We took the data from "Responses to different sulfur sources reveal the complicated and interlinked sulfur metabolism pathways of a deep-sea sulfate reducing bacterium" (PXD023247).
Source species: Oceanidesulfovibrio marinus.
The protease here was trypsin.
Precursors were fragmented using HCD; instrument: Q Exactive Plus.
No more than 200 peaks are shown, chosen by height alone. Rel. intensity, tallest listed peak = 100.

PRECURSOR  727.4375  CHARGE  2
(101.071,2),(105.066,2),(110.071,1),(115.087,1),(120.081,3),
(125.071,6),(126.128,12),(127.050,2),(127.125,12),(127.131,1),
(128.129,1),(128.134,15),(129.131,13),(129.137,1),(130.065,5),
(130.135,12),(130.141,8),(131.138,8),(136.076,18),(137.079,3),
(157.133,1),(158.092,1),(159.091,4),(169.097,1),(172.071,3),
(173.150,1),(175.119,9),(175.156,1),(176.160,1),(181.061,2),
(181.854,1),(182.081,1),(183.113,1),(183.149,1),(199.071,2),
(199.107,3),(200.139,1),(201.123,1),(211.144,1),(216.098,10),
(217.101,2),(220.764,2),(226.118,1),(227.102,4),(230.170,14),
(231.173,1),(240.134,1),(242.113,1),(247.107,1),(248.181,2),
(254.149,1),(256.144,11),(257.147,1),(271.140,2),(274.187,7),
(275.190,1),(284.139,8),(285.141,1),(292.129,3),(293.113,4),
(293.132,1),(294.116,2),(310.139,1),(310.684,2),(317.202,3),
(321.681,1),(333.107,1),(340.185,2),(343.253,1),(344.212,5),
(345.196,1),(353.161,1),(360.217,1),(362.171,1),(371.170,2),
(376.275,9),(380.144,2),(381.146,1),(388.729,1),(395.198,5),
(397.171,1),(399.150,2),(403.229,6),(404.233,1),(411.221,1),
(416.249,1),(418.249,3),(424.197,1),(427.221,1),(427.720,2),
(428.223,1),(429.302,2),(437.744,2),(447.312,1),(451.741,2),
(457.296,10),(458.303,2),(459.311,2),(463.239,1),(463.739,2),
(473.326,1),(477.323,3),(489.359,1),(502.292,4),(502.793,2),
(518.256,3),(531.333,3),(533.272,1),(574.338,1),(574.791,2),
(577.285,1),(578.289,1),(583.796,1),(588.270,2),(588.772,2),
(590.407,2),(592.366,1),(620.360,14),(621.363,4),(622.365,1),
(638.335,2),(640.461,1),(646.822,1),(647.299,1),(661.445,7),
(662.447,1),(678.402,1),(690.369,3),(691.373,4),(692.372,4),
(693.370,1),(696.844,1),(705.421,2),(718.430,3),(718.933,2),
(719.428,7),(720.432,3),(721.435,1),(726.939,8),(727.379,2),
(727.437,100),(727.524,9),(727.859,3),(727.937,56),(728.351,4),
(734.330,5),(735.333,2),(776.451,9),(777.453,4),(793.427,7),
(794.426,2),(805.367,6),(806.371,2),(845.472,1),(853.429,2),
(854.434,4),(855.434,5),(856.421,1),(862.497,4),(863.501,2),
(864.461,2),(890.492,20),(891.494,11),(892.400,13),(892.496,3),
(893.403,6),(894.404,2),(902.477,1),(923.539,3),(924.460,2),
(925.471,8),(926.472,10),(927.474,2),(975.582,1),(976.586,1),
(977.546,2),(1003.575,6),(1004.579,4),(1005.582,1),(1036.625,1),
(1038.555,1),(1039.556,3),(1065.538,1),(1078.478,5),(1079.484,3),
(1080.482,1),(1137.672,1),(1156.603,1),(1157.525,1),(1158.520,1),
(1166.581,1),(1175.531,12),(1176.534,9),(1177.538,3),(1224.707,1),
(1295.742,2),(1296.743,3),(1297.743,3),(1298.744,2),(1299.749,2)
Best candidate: (+229.16)-STLFN(+0.98)ALTK(+229.16), 90%
Modified residues: a TMT 6/10/11-plex tag on the N-terminus, deamidation on N5 and a TMT 6/10/11-plex tag on K9
Theoretical neutral mass: 1452.8594 Da
Mass error: +0.7 ppm
Explained intensity: 38%
Organism: Oceanidesulfovibrio marinus
Residues the ladder does not order: none
Assignments: immonium F (120.081); tag reporter (126.128); tag reporter (127.125); tag reporter (127.131); tag reporter (128.129); tag reporter (128.134); tag reporter (129.131); tag reporter (129.137); tag reporter (130.135); tag reporter (130.141); tag reporter (131.138); whole tag (230.170); whole tag M+1 (231.173); b1 (317.202); y1 (376.275); b2 (418.249); y2-H2O (459.311); y2 (477.323); b3 (531.333); y3 (590.407); y4 (661.445); y4 M+1 (662.447); b4 (678.402); p-H2O^2 (718.430); p-H2O^2 M+1 (718.933); p^2 (727.437); p^2 M+1 (727.937); b5 (793.427); b5 M+1 (794.426); b6 (864.461); y6 (923.539); b7 (977.546); y7 (1036.625); y8 (1137.672)